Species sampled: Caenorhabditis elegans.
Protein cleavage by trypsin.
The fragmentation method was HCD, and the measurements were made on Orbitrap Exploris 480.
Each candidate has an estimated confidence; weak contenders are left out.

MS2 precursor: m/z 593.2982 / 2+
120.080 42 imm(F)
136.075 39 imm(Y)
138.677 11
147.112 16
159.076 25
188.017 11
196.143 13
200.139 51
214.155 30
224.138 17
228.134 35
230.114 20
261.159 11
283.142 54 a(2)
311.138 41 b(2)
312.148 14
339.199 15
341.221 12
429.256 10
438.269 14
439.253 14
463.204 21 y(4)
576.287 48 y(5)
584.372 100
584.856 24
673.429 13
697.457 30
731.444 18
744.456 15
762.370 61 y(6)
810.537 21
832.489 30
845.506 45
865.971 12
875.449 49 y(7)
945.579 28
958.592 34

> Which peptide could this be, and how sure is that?
YFLWIAC[+57.0215]GR
Posterior probability: 99%

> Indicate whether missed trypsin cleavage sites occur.
The peptide contains none.